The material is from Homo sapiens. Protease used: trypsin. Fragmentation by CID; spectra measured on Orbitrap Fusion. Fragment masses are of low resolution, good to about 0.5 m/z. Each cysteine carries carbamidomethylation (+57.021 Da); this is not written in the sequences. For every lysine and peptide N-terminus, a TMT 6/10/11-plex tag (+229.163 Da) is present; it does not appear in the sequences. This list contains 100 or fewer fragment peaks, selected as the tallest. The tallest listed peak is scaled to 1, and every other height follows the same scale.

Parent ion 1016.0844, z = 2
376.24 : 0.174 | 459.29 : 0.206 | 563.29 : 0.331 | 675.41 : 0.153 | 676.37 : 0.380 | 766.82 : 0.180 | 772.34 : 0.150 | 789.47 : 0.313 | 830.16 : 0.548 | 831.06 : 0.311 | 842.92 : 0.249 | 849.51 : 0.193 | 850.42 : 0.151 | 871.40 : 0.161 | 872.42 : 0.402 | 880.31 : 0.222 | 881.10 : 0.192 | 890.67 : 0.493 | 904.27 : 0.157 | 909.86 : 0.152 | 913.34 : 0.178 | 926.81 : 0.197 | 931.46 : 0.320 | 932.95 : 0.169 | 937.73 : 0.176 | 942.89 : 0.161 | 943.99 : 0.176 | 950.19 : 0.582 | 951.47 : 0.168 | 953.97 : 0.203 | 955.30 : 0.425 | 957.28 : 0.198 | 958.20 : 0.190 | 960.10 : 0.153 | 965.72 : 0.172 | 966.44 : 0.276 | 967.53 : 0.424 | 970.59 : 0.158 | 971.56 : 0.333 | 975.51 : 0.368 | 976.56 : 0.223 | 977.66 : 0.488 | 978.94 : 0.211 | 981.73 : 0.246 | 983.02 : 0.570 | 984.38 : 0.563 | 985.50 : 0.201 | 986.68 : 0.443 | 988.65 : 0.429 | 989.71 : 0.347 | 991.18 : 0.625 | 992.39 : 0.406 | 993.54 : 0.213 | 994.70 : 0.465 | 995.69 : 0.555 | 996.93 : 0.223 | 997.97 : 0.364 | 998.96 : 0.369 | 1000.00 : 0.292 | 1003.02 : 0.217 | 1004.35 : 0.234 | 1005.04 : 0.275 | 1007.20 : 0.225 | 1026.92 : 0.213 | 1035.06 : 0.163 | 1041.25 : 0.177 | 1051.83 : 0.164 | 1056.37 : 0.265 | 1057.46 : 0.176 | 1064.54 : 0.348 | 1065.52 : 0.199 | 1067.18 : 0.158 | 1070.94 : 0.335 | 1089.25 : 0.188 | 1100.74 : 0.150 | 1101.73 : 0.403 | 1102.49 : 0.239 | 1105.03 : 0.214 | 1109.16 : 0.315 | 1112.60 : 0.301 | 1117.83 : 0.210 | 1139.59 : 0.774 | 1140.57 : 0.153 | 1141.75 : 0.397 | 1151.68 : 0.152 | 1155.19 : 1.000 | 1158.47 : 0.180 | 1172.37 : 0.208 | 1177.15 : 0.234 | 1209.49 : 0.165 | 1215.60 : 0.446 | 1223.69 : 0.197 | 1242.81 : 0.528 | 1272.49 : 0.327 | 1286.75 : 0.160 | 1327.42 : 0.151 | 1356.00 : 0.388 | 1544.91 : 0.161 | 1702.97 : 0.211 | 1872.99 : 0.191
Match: VYAILTHGIFSGPAISR
Match confidence: 0.90
Close rivals: nothing close
Mods: only the fixed ones
Monoisotopic mass: 2030.1516 Da
Precursor error: +1.3 ppm
Share of listed intensity explained: 8%
Bonds covered: 4 of 16
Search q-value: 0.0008
Measured neutral mass: 2030.154 Da
Labelled peaks:
890.67,b6
1007.20,prec-H2O 2+
1141.75,y11
1242.81,y12
1356.00,y13
1702.97,y16